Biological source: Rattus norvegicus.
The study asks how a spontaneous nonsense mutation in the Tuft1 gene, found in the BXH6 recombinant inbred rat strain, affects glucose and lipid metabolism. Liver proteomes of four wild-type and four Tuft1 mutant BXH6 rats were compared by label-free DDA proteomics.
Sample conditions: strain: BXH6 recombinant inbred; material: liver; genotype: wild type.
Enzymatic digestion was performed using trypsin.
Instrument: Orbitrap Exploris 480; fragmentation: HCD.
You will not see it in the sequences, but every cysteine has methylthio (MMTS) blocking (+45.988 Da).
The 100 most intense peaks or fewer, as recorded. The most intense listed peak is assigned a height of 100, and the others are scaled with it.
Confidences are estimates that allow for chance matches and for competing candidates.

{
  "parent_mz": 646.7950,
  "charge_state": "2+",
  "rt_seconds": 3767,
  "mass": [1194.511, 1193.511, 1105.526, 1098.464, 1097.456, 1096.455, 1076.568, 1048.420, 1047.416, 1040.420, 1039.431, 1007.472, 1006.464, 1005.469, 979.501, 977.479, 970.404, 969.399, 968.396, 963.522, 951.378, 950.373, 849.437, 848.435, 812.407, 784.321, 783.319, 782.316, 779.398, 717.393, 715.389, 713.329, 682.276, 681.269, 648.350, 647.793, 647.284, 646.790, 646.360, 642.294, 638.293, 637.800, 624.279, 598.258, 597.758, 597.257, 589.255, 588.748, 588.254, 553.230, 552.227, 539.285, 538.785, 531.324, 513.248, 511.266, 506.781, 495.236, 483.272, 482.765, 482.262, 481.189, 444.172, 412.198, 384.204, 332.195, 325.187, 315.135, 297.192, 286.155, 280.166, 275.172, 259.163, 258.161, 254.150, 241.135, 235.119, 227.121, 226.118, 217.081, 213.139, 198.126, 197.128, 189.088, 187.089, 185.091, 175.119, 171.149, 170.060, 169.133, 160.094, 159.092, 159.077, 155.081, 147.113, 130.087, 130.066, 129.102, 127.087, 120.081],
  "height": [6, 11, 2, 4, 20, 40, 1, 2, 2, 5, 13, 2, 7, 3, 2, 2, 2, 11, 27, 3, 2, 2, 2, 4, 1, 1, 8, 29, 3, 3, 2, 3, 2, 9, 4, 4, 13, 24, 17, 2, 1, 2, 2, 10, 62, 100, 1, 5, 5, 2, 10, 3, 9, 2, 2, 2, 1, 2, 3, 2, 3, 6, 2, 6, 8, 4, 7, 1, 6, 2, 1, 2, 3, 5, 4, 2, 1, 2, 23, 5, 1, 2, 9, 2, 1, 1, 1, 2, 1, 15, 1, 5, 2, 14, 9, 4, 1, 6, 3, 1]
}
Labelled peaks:
127.09  internal-PG-CO
129.10  y1-H2O
130.09  y1-NH3
147.11  y1
155.08  internal-PG
159.09  imm. W
160.09  imm. W 13C
169.13  a2
197.13  b2
226.12  internal-PGA
227.12  internal-PGA 13C
254.15  b3
275.17  y2
297.19  a4
325.19  b4
332.20  y3
412.20  internal-PGAW
481.19  y4
483.27  a5
511.27  b5
513.25  internal-PGAWT
552.23  y5
553.23  y5 13C
588.25  y11-H2O^2
588.75  y11-NH3^2
589.26  y11-NH3^2 13C
597.26  y11^2
597.76  y11^2 13C
598.26  y11^2 13C2
646.79  precursor^2
681.27  y6
682.28  y6 13C
782.32  y7
783.32  y7 13C
784.32  y7 13C2
951.38  y8-NH3
968.40  y8
969.40  y8 13C
970.40  y8 13C2
1039.43  y9
1096.46  y10
1097.46  y10 13C
1098.46  y10 13C2
1193.51  y11
1194.51  y11 13C
Shortlist:
  VPGAWTEACGQK, 99%
Modified residues: only the fixed ones
Formula: C55H85N15O17S2
Monoisotopic mass: 1291.5689 Da
Mass error: +5.0 ppm
Intensity explained: 76%
Bond coverage: 11 of 11
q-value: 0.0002
Order not shown by the fragments: none